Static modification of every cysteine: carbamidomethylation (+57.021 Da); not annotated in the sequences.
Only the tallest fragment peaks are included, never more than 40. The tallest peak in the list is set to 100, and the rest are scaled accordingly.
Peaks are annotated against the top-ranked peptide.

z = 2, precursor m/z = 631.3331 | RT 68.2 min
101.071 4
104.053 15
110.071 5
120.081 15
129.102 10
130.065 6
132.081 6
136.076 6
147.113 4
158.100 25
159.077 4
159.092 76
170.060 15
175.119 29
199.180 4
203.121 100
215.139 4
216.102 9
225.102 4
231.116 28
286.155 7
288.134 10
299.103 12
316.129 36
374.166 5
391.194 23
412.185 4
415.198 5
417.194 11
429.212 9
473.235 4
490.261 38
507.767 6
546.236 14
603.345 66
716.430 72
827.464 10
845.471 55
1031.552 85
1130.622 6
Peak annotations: 175.119 = y1 | 391.194 = y3 | 490.261 = y4 | 603.345 = y5 | 716.430 = y6 | 845.471 = y7 | 1031.552 = y8 | 1130.622 = y9 | 231.116 = b2 | 417.194 = b3 | 546.236 = b4 | 374.166 = y3-NH3 | 473.235 = y4-NH3 | 827.464 = y7-H2O | 507.767 = y8-NH3^2 | 203.121 = a2 | 286.155 = int(VW) | 288.134 = int(WE-CO) | 316.129 = int(WE) | 415.198 = int(VWE) | 429.212 = int(WEI) | 104.053 = imm. M | 159.092 = imm. W
Candidate: MVWEILVSER
Confidence: very strong
Alternatives: none
Modifications: none
Chemical formula: C57H92N14O16S
Monoisotopic mass: 1260.6536 Da
Share of listed intensity explained: 84%
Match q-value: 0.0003

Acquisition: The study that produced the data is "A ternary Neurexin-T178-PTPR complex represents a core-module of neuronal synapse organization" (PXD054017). Organisms in this study: Mus musculus and Rattus norvegicus. Digestion was done with trypsin.